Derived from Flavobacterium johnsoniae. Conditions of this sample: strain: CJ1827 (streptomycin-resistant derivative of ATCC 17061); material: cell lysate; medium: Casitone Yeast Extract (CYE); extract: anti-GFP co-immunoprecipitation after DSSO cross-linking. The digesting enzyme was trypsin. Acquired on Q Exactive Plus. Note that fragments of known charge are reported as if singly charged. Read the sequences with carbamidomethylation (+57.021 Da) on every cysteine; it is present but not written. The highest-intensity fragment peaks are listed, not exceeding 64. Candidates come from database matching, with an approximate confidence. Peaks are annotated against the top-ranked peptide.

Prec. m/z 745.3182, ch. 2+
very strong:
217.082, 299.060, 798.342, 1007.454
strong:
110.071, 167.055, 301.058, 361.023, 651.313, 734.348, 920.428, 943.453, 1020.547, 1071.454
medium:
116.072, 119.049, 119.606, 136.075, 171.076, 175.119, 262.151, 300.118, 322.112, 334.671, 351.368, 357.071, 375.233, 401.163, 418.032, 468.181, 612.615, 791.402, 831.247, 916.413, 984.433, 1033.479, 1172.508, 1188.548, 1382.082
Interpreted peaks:
m/z 175.119: y1
m/z 217.082: b2
m/z 262.151: y2
m/z 300.118: b3-H2O
m/z 375.233: y3
m/z 401.163: b4-H2O
m/z 651.313: y5
m/z 734.348: y6-CH4SO
m/z 798.342: y6
m/z 920.428: y7-CH4SO
m/z 984.433: y7
m/z 1007.454: y8-CH4SO
m/z 1071.454: y8
m/z 1172.508: y9
Potential peptides:
#1 TDTTSWM(+15.99)EM(+15.99)ISR: 99%
PTMs: oxidation on M7 and oxidation on M9
Elemental formula: C60H96N16O24S2
Calculated monoisotopic mass: 1488.6225 Da
Mass error: -0.4 ppm
Explained intensity: 48%
Bond coverage: 9 of 11
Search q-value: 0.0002
From protein: DUF4861 domain-containing protein (Fjoh_3122, A5FF84)
Protein positions: 141-152
Measured neutral mass: 1488.622 Da